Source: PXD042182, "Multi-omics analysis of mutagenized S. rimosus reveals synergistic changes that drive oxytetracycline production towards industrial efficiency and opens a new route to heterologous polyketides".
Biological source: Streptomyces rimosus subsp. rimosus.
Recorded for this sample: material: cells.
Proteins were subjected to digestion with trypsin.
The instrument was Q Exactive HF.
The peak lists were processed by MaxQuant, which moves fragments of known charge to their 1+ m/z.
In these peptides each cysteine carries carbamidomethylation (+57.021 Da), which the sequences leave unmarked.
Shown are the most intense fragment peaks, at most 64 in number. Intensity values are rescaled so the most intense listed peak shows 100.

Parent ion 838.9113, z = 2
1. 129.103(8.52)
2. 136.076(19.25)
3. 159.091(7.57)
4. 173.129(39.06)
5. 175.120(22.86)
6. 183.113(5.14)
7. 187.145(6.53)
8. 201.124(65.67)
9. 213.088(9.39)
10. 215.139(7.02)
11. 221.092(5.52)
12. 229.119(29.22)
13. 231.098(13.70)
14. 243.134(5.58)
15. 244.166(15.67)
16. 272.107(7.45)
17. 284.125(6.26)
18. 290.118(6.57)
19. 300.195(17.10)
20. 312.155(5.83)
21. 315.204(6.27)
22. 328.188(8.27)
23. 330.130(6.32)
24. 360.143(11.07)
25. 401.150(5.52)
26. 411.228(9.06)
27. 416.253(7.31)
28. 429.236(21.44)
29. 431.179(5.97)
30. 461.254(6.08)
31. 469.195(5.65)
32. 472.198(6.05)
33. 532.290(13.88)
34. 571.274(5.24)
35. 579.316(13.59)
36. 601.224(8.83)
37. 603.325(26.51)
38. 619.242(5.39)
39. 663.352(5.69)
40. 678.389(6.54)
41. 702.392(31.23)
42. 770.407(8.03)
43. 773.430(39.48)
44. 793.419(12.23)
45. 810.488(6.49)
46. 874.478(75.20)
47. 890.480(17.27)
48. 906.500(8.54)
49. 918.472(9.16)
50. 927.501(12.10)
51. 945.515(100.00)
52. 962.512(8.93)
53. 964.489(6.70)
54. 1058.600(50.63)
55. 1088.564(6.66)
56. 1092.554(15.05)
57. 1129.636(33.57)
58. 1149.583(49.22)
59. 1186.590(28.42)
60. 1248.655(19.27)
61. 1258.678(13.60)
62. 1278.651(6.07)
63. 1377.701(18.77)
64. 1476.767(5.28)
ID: GMTEEALATAVAANTAR, probability 0.90
PTMs: none; Share of listed intensity explained: 46%; Bonds covered: 11 of 16; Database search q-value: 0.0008; Protein match: Deoxyribonuclease YcfH (ycfH, A0ABY3Z5A5); Location: 271-287
Assignments: y1 = 175.120, internal TE-H2O = 213.088, internal TE = 231.098, b3-H2O = 272.107, b3 = 290.118, internal EEA = 330.130, internal TEE = 360.143, b4-H2O = 401.150, internal TEEA = 431.179, y5 = 532.290, y6 = 603.325, b6 = 619.242, y7 = 702.392, y8 = 773.430, y9 = 874.478, y10-H2O = 927.501, y10 = 945.515, y11 = 1058.600, y12 = 1129.636, y13 = 1258.678